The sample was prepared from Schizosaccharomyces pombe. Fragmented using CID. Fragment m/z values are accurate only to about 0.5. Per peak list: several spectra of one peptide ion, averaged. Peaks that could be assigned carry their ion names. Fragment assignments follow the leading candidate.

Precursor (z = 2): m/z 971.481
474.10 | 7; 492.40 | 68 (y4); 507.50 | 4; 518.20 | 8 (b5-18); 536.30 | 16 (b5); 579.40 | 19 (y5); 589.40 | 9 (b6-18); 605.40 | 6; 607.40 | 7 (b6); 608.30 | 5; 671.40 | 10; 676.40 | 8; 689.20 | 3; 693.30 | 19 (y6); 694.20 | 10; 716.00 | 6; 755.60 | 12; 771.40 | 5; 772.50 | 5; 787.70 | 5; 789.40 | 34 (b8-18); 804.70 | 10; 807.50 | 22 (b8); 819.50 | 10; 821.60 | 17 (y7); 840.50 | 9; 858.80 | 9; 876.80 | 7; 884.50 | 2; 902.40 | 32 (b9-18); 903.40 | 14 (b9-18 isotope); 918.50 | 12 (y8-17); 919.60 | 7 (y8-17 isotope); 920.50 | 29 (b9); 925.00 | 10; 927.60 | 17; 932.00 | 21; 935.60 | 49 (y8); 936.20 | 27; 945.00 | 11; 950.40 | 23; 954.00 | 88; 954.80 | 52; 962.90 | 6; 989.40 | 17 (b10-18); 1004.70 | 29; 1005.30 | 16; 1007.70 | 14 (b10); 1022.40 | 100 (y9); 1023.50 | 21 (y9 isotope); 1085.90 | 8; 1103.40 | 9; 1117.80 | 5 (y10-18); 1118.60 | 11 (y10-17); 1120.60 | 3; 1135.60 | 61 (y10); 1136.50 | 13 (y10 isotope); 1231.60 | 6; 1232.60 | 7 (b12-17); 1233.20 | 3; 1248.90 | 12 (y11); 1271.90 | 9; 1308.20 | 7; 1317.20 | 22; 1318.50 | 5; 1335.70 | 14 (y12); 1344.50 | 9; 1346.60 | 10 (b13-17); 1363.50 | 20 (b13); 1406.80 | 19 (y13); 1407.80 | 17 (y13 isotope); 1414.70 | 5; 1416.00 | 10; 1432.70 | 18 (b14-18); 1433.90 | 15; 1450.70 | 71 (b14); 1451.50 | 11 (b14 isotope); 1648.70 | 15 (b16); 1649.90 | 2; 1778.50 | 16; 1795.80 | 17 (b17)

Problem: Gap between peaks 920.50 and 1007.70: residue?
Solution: The residue matching the gap of 87.20 is serine (S), residue mass 87.03.

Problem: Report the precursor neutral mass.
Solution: M = (m/z − 1.00728) × 2 = 1940.947 Da.

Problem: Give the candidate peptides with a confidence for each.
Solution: SDFSVASLLSNQNSPTFK [secure, 99%]

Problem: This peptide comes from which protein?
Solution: Uncharacterized protein tam5 (tam5, G2TRM7), residues 40 to 57.

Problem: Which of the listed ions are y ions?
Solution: y4, y5, y6, y7, y8, y9, y10, y11, y12 and y13.

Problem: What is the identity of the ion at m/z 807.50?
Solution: At m/z 807.50: b8, corresponding to the first 8 residues (SDFSVASL), charge 1+.

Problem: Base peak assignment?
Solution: The peak at m/z 1022.40 is y9: the last 9 residues (SNQNSPTFK), charge 1+.